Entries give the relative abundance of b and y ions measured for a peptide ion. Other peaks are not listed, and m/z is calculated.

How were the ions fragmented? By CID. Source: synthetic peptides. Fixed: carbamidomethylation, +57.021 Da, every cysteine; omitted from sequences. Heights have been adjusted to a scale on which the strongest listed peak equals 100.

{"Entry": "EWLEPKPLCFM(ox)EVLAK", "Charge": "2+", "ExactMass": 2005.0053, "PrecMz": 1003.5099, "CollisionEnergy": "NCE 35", "MZ": [331.234,429.213,558.256,612.312,724.886,789.407,838.397,845.949,853.449,894.939,930.457,938.989,993.540,1013.479,1223.616,1351.711,1448.764,1576.717,1577.807,1675.786,1788.870], "i": [4,9,9,9,65,17,13,17,4,9,9,22,13,4,83,4,100,4,9,13,9], "annotation": ["y3","b3","b4","y10++","y12++","y13++","b13++","y14++","y7","b14++","b15++","y15++","b8","y8","y10","y11","y12","b12","y13","b13","b14"]}

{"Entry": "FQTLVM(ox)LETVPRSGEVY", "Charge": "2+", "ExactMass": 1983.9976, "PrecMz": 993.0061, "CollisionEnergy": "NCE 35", "MZ": [589.334,710.347,736.370,807.400,849.454,852.935,855.443,902.469,906.468,919.472,978.496,1007.516,1079.544,1136.558,1178.613,1249.642,1396.678,1431.766,1495.746,1608.830,1709.878], "i": [1,2,2,100,3,4,1,12,12,1,3,12,5,8,17,5,9,1,4,1,2], "annotation": ["b5","y6","b6","y7","b7","b15++","y15++","b16++","y8","y16++","b8","y9","b9","y10","b10","y11","y12","b12","y13","y14","y15"]}

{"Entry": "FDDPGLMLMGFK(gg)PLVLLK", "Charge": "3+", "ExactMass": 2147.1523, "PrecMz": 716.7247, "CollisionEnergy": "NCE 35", "MZ": [260.197,263.103,341.747,373.281,378.130,462.816,472.349,475.182,532.204,536.350,564.861,585.433,630.381,645.288,682.486,686.923,733.844,752.443,776.328,782.370,808.985,837.496,886.022,888.447,889.412,924.624,943.536,1001.049,1001.531,1020.453,1071.693,1077.474,1128.714,1224.543,1259.754], "i": [1,13,2,7,23,6,2,2,1,5,16,3,12,9,27,11,2,17,8,1,3,33,100,3,7,6,58,16,23,4,2,2,8,2,3], "annotation": ["y2","b2","y6++","y3","b3","y7++","y4","b4","b5","y8++","y9++","y5","y10++","b6","y6","y11++","b12++","y12++","b7","b13++","y13++","y14++","y15++","b15++","b8","y7","y16++","y17++","b17++","b9","y8","b10","y9","b11","y10"]}

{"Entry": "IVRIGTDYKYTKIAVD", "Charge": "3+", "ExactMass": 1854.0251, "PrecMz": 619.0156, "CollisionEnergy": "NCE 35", "MZ": [233.113,369.261,469.271,482.345,523.803,539.366,545.329,550.803,605.335,608.316,640.414,646.377,655.859,658.840,687.351,719.906,755.441,776.448,809.440,811.967,821.944,861.501,918.504,937.535,1046.599], "i": [3,3,5,1,4,2,5,60,8,2,2,13,5,2,1,10,100,7,34,20,1,11,18,2,3], "annotation": ["y2","b3","y8++","b4","b9++","b5","y5","y9++","b10++","y10++","b6","y6","b11++","y11++","y12++","b12++","b7","b13++","y7","b14++","y14++","b15++","b8","y8","b9"]}

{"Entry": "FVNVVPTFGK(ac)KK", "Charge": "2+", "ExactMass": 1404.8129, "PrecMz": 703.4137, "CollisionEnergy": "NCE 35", "MZ": [247.144,361.187,424.255,460.255,473.790,502.335,559.324,580.345,629.880,649.403,847.504,904.493,946.572,1045.641,1159.683,1258.752,1259.715], "i": [3,12,1,23,3,2,13,14,2,2,100,1,27,5,5,1,2], "annotation": ["b2","b3","y7++","b4","y8++","y4","b5","y10++","y11++","y5","y7","b8","y8","y9","y10","y11","b11"]}